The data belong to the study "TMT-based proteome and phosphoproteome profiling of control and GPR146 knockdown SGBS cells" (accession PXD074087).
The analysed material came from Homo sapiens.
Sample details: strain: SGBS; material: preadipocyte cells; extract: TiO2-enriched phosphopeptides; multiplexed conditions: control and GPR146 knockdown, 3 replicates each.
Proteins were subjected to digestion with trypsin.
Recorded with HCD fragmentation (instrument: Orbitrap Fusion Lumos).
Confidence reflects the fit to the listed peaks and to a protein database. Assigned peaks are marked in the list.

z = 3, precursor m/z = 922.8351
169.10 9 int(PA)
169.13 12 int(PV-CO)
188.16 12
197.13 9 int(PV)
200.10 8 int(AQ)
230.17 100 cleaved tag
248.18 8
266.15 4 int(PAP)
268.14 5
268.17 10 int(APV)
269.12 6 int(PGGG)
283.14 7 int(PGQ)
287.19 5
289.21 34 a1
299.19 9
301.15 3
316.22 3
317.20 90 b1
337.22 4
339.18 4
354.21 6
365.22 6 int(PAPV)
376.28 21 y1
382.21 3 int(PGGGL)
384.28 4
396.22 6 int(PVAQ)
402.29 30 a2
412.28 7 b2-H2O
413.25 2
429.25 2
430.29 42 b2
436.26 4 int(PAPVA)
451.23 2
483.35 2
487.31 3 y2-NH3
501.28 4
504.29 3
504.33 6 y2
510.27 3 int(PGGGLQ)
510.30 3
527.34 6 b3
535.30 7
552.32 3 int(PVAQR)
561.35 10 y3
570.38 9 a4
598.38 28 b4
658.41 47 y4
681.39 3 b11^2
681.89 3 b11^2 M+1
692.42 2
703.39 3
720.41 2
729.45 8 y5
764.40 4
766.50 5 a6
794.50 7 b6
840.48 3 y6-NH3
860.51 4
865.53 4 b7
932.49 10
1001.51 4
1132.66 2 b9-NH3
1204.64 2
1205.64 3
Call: [TMT6plex]-SLPAPVAQRPDS[Phospho]PGGGLQAPGQK[TMT6plex]
Confidence: very likely
Mods: a TMT 6/10/11-plex tag on the N-terminus, phosphorylation on S12 and a TMT 6/10/11-plex tag on K23
Elemental formula: C112[13C]8H199N32[15N]2O38P
Calculated mass: 2765.4631 Da
Precursor error: +7.3 ppm
Matched intensity: 82%
Bond coverage: 12 of 22
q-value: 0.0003
Residues the ladder does not order: P5-V6, Q8-D11, S12-Q18